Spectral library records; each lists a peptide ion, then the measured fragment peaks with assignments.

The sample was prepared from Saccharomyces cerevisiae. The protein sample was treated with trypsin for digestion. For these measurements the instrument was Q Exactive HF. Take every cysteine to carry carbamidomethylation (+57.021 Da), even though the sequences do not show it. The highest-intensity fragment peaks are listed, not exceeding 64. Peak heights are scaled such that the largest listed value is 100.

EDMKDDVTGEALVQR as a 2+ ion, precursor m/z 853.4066
1461.712/2
1330.697/11 <y12+>
1314.923/2
1260.562/13
1202.602/83 <y11+>
1184.587/3 <y11-H2O+>
1087.573/53 <y10+>
1070.559/3 <y10-H2O+ isotope>
1069.558/2 <y10-H2O+>
992.449/4
972.547/44 <y9+>
928.516/3
873.479/97 <y8+>
855.463/4 <y8-H2O+>
829.452/6
805.428/3
772.431/48 <y7+>
734.267/7 <b6+>
716.252/10 <b6-H2O+>
715.411/10 <y6+>
698.247/3
666.352/2
619.240/4 <b5+>
601.228/13 <b5-H2O+>
586.367/39 <y5+>
583.217/4
571.311/2
515.330/9 <y4+>
490.198/12 <int. DMKD>
472.239/3
458.222/2 <int. KDDV>
416.215/3
410.174/17
402.245/12 <y3+>
385.219/4 <y3-NH3+>
375.170/8 <int. DMK>
371.193/3 <int. GEAL>
359.204/22
357.158/3
346.175/3
313.122/2
303.178/8 <y2+>
286.151/10 <y2-NH3+>
282.109/2
277.154/17
269.125/4
264.099/3
260.143/19 <int. MK>
258.108/4 <int. GEA>
249.160/15
245.077/28 <b2+>
244.129/10 <int. KD>
227.066/18 <b2-H2O+>
226.119/9
214.862/6
209.092/2
199.071/8
185.165/3
181.061/7
175.119/33 <y1+>
158.092/3 <y1-NH3+>
136.076/11
129.102/100
120.081/2
Confidence: confident, 99%

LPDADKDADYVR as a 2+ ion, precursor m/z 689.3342
1167.522/38 <y10+>
1052.499/36 <y9+>
981.460/36 <y8+>
866.434/65 <y7+>
738.341/95 <y6+>
632.794/23 <y11++>
623.314/100 <y5+>
584.265/10 <y10++>
552.277/8 <y4+>
545.220/4
526.755/8 <y9++>
524.263/7
517.748/6 <y9-H2O++>
437.250/93 <y3+>
433.720/8 <y7++>
430.195/8 <int. DADK>
412.182/6
407.196/5
399.150/40 <int. PDAD>
350.134/4 <int. ADY>
333.915/4
326.170/17 <b3+>
315.165/7 <int. ADK>
308.159/6 <b3-H2O+>
297.154/5
293.111/6
284.123/36 <int. PDA>
282.119/5
276.200/5
265.118/9
258.144/19
243.133/9
235.146/4
230.149/9
229.118/5
226.118/38
216.097/20
213.087/78 <int. PD>
211.144/17 <b2+>
201.123/9
198.087/6
195.087/14
185.092/25 <int. PD-CO>
183.149/21 <a2+>
175.119/59 <y1+>
171.076/4
167.081/4
161.398/4
158.092/8 <y1-NH3+>
147.113/7
141.102/6
139.132/4
136.075/32 <imm Y>
129.102/85
122.206/3
110.072/42
104.053/7
101.071/8
95.142/5
Confidence: confident, 99%

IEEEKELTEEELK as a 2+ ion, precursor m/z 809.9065
1344.726/5
1316.734/27
1273.692/9
1245.690/24
1160.604/17
1132.613/29
1118.591/8 <y9+>
1114.597/5
1047.520/16
1029.513/7
990.496/29 <y8+>
972.483/16 <b8+>
970.431/5
871.438/5 <b7+>
861.455/29 <y7+>
783.370/4
748.372/22 <y6+>
740.345/8 <b6-H2O+>
679.843/5
647.323/13 <y5+>
639.379/7
627.261/7
602.261/5
584.256/5
535.250/17
518.281/9 <y4+>
498.217/6
489.181/5 <int. TEEE>
480.207/5
455.213/4
451.144/17
450.241/4
387.188/5 <int. EEK>
372.176/16 <b3+>
371.229/7 <y3-H2O+>
369.176/6 <int. EEK-H2O>
354.175/21
352.160/4
346.208/19
342.129/6
310.139/9
293.112/8
292.129/7
261.158/4
258.145/33
257.160/13
246.181/4
243.134/59 <b2+>
240.134/27
239.150/7
231.097/22
226.118/30
219.149/17
215.139/51 <a2+>
201.123/4
187.071/6
175.119/7
169.097/5
162.719/5
156.077/7
147.113/53 <y1+>
136.076/19
129.102/100 <y1-H2O+>
120.081/33
Confidence: confident, 99%

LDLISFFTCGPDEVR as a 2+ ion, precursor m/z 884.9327
1510.613/15
1325.970/13
1314.579/87 <y11+>
1266.685/15
1227.548/25 <y10+>
1203.805/13
1181.600/48
1080.477/62 <y9+>
1025.508/61
955.507/14
933.408/48 <y8+>
832.363/19 <y7+>
813.429/48
727.436/14
700.343/70
672.332/20 <y6+>
661.672/12
647.109/13
554.302/15
551.059/14
463.216/15
445.204/12
440.214/42
403.229/54 <y3+>
389.148/51
359.193/46
342.201/54 <b3+>
326.171/46
324.191/12 <b3-H2O+>
313.634/11
310.211/14
302.787/54
274.187/50 <y2+>
262.140/14
244.093/14
229.118/100 <b2+>
227.176/19
213.087/61
201.123/52 <a2+>
199.181/51
197.128/49
188.071/24
175.119/45 <y1+>
169.133/51
159.091/14
147.112/16
137.104/12
130.086/16
Confidence: confident, 99%